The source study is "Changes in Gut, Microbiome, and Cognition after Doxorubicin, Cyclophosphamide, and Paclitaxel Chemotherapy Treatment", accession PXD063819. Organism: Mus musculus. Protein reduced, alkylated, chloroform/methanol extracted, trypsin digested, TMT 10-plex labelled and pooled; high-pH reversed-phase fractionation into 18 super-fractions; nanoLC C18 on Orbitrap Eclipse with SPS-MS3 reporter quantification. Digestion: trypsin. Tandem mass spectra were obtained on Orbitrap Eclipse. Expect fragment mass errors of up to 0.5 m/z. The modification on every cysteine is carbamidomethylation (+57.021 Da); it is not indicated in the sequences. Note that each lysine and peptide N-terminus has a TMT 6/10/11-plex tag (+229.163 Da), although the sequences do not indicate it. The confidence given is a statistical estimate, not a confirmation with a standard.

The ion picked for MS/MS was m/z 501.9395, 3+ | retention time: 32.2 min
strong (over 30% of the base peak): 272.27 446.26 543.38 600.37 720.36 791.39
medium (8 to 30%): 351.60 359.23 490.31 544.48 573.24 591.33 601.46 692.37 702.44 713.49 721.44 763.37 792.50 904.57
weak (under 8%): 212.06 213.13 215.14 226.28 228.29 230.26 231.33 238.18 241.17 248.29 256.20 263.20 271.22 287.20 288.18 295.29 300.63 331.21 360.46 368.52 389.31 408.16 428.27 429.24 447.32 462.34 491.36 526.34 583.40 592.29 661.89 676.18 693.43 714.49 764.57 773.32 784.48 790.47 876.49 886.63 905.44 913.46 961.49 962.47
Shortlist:
#1 EMTEALGPGTIR [0.99]
Modified residues: only the fixed ones; Calculated monoisotopic mass: 1502.7966 Da; Mass error: +0.1 ppm; Bond coverage: 9 of 11; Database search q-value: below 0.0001; Order not shown by the fragments: T10-R12
Annotated peaks: y2-NH3 (271.22), y5++ (272.27), y6++ (300.63), a1 (331.21), b1 (359.23), y3 (389.31), y4-H2O (428.27), y4 (446.26), y4 isotope (447.32), a2 (462.34), b2 (490.31), b2 isotope (491.36), y5-NH3 (526.34), y5 (543.38), y5 isotope (544.48), y11++ or b3-H2O (573.24), b3 (591.33), b3 isotope (592.29), y6 (600.37), y6 isotope (601.46), a4 (692.37), b4-H2O (702.44), y7 (713.49), y7 isotope (714.49), b4 (720.36), b4 isotope (721.44), a5 (763.37), y8 (784.48), b5 (791.39), b5 isotope (792.50), b6 (904.57), b6 isotope (905.44), y9 (913.46), b7 (961.49), b7 isotope (962.47)